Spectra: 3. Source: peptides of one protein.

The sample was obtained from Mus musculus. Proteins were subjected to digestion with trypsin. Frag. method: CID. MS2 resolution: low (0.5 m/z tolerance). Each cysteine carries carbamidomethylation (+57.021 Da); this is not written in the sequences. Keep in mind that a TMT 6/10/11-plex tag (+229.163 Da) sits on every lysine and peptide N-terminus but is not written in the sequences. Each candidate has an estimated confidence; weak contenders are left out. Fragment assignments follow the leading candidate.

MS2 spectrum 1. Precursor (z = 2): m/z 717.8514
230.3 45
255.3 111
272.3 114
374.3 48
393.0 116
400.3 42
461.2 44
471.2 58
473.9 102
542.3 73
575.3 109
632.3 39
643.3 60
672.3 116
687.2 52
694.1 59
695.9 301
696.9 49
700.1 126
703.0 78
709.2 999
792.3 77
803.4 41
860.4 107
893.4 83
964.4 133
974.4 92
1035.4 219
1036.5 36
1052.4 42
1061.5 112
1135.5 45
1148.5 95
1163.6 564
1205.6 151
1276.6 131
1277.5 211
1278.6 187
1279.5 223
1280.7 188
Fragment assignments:
* 272.3 = y2
* 374.3 = b2
* 400.3 = y3
* 461.2 = b3
* 471.2 = y4
* 542.3 = y5
* 575.3 = b4
* 632.3 = b5
* 643.3 = y6
* 709.2 = precursor-H2O++
* 792.3 = b6
* 803.4 = y7
* 860.4 = y8
* 893.4 = b7
* 964.4 = b8
* 974.4 = y9
* 1035.4 = b9
* 1036.5 = b9 iso1
* 1061.5 = y10
* 1135.5 = a10
* 1148.5 = y11
* 1163.6 = b10
Best candidate: GSSNGCTAAQPR
Match probability: 0.99

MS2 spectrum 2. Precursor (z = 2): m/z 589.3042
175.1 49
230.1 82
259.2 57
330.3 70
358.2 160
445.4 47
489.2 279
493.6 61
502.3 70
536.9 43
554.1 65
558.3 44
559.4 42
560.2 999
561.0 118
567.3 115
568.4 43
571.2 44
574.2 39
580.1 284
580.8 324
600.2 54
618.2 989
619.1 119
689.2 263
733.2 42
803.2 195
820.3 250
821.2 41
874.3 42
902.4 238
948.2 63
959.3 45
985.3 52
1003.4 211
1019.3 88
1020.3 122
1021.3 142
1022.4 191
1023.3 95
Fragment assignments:
* 175.1 = y1
* 259.2 = y2-NH3
* 330.3 = a1
* 358.2 = b1
* 445.4 = b2
* 489.2 = y4
* 560.2 = b3
* 561.0 = b3 iso1
* 580.8 = precursor-H2O++
* 600.2 = y5-H2O
* 618.2 = y5
* 619.1 = y5 iso1
* 689.2 = b4
* 733.2 = y6
* 803.2 = b5
* 820.3 = y7
* 821.2 = y7 iso1
* 874.3 = a6
* 902.4 = b6
* 985.3 = b7-H2O
* 1003.4 = b7
Best candidate: QSDENVTR
Match probability: 0.99

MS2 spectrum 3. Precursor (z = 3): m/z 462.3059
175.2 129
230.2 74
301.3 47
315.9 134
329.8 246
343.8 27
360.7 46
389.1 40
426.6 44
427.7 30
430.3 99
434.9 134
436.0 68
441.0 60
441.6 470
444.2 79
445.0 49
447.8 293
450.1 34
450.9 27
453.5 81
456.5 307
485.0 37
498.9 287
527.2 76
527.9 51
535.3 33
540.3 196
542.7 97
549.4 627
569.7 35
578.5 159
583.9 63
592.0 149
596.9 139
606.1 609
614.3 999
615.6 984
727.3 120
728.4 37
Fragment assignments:
* 175.2 = y1
* 301.3 = b1
* 315.9 = y5++
* 329.8 = b2++
* 434.9 = b4++
* 456.5 = precursor-H2O+++
* 498.9 = b5++
* 540.3 = b6-H2O++
* 542.7 = y7++
* 549.4 = b6++
* 596.9 = b7-H2O++
* 606.1 = b7++
* 727.3 = y6
* 728.4 = y6 iso1
Best candidate: AKPLQTLR
Match probability: 0.99

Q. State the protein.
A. BTB/POZ domain-containing protein 8 (Btbd8, D3YUB6).